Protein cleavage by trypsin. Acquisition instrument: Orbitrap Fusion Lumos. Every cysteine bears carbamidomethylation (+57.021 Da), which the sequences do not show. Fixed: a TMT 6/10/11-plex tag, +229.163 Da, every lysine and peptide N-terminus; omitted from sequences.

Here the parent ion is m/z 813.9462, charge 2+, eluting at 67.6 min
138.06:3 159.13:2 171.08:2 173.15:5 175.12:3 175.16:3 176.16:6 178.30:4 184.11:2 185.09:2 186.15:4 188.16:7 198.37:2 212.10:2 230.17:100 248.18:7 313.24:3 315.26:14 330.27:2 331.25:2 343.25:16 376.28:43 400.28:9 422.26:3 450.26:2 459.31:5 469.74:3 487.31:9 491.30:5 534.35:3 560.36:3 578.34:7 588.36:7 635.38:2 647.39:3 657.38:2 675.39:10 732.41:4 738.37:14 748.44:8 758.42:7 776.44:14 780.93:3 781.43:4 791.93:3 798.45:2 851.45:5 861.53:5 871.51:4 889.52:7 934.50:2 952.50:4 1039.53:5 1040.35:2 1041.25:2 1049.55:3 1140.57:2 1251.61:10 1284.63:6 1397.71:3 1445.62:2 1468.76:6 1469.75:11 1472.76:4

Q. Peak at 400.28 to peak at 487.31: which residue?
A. gap=87.03; residue=serine (S); residue mass=87.03

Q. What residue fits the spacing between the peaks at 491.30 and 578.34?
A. The difference is 87.04, which corresponds to serine (S), residue mass 87.03.

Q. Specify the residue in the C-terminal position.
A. Residue: lysine (K).

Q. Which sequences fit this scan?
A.
#1 LGSTSTICSDK (0.99)

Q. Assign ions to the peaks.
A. 230.17 -> intact tag, 315.26 -> a1, 343.25 -> b1, 376.28 -> y1, 400.28 -> b2, 459.31 -> a3, 487.31 -> b3, 491.30 -> y2, 560.36 -> a4, 578.34 -> y3, 588.36 -> b4, 647.39 -> a5, 657.38 -> b5-H2O, 675.39 -> b5, 738.37 -> y4, 748.44 -> a6, 758.42 -> b6-H2O, 776.44 -> b6, 851.45 -> y5, 861.53 -> a7, 871.51 -> b7-H2O, 889.52 -> b7, 934.50 -> y6-H2O, 952.50 -> y6, 1039.53 -> y7, 1049.55 -> b8, 1140.57 -> y8, 1251.61 -> b10, 1284.63 -> y10

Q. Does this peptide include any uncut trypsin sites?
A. Count: 0.

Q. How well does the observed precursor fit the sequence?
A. The m/z calculates to 813.9423, so the error is +4.8 ppm.

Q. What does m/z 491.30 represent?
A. The peak at m/z 491.30 is the ion y2, which here means the last 2 residues (DK), charge 1+.

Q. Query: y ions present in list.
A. y1, y2, y3, y4, y5, y6, y7, y8 and y10.